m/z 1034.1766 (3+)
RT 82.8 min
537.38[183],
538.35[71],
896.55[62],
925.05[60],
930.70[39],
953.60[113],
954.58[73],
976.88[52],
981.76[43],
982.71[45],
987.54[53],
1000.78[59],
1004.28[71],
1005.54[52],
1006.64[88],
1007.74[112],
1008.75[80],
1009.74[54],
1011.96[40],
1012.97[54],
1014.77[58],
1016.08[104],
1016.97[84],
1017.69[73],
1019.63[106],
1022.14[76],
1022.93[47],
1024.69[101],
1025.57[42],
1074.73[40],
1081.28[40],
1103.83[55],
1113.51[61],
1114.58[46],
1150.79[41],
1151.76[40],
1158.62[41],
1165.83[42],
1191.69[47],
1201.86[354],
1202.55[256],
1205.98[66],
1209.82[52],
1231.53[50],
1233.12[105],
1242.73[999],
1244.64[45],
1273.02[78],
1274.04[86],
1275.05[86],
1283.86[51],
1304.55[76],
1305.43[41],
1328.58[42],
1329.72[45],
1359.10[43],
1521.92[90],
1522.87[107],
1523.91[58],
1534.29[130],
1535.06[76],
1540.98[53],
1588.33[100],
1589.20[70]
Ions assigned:
y8+	896.55
y9+ +G	953.60
y25++	1242.73
b12+	1244.64
b19++	981.76
b20-H2O++	1016.08
y9+ M+1	954.58
Best match: MVKEETAEALAAGVDIGEFSVGGMDVSLFK
Confidence: high
Close rivals: -
Chemical formula: C136H218N32O46S2 | Calculated monoisotopic mass: 3099.5144 Da | Bond coverage: 5 of 29 | Order taken from the database: M1-E5, T6-A12, G13-F19, S20-V21, G23-K30

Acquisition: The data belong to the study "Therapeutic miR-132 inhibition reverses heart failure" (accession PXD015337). The sample was prepared from Rattus norvegicus. Sample conditions: material: neonatal rat cardiomyocytes, membrane protein fraction. The proteins underwent trypsin digestion. The mass spectrometer was Orbitrap Fusion Lumos. Expect fragment mass errors of up to 0.5 m/z.